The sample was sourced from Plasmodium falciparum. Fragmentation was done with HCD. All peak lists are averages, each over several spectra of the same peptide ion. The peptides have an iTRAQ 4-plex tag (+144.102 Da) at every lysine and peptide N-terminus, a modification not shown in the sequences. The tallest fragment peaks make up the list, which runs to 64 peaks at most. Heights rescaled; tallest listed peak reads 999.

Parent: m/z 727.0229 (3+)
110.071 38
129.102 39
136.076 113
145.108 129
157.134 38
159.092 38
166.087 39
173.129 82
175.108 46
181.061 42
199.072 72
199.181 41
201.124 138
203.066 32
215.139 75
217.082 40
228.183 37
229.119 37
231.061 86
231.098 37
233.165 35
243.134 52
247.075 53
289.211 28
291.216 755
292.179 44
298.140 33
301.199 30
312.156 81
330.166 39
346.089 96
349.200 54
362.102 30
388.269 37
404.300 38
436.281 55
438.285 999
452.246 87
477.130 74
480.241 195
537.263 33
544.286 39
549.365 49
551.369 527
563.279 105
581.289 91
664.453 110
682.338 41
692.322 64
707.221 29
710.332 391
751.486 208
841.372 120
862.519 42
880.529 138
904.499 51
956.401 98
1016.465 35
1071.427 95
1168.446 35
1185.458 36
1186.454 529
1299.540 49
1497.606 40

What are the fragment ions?
| m/z | ion |
|---|---|
| 291.216 | y1 |
| 438.285 | y2 |
| 551.369 | y3 |
| 664.453 | y4 |
| 751.486 | y5 |
| 880.529 | y6 |
| 292.179 | b1 |
| 349.200 | b2 |
| 480.241 | b3 |
| 581.289 | b4 |
| 710.332 | b5 |
| 841.372 | b6 |
| 956.401 | b7 |
| 1071.427 | b8 |
| 1186.454 | b9 |
| 1299.540 | b10 |
| 862.519 | y6-H2O |
| 563.279 | b4-H2O |
| 692.322 | b5-H2O |
| 1168.446 | b9-H2O |
| 1497.606 | b12-H2O |
| 452.246 | a3 |
| 682.338 | a5 |
| 173.129 | int(SL-CO) |
| 199.072 | int(ES-H2O) |
| 201.124 | int(SL) |
| 203.066 | int(DD-CO) |
| 215.139 | int(IE-CO) |
| 217.082 | int(ES) |
| 229.119 | int(DI) |
| 231.061 | int(DD) |
| 231.098 | int(TE) |
| 243.134 | int(IE) |
| 247.075 | int(MD) |
| 312.156 | int(IES-H2O) |
| 330.166 | int(IES) |
| 346.089 | int(DDD) |
| 362.102 | int(MDD) |
| 477.130 | int(MDDD) |
| 145.108 | tag ion |

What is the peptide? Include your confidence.
FGMTEMDDDIESLLFK
ID confidence: 99%
Other possibilities: none

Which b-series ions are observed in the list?
b1, b2, b3, b4, b5, b6, b7, b8, b9 and b10.

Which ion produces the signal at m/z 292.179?
The ion b1 accounts for m/z 292.179: the first residue (F), charge 1+.

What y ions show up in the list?
y1, y2, y3, y4, y5 and y6.